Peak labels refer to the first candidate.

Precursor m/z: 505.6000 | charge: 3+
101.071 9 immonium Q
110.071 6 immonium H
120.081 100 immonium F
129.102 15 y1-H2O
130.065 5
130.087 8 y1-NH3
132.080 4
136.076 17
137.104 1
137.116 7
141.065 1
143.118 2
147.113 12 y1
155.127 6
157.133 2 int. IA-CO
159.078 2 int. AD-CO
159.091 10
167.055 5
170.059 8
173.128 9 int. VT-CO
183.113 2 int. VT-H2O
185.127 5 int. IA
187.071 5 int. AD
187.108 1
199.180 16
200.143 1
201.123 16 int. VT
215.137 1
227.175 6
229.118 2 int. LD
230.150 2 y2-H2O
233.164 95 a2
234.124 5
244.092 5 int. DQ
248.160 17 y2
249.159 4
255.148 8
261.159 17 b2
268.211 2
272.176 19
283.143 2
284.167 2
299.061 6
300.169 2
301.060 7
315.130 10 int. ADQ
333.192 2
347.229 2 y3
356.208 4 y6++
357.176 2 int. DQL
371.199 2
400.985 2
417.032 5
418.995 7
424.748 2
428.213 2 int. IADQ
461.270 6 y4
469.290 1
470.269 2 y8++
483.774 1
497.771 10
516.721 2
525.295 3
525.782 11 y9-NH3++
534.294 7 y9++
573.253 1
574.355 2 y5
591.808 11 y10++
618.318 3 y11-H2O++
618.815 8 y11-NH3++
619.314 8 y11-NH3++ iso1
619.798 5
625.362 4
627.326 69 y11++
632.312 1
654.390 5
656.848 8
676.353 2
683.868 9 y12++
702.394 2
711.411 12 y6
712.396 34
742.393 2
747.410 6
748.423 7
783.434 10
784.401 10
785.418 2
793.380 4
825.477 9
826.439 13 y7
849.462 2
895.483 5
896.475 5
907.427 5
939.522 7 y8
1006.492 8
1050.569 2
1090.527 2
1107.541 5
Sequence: FIADQLDHLNVTK as its M+1 isotope
Conf.: fairly high, 90%
Not ruled out: none in contention
Molecular formula: C68H108N18O21
Calculated monoisotopic mass: 1512.7936 Da
Intensity explained: 61%
Bond coverage: 12 of 12
Organism: Homo sapiens
Precursor neutral mass: 1513.778 Da (M+1 peak)

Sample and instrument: Species of origin: Homo sapiens. The enzyme used for digestion was trypsin. The data were collected using HCD fragmentation.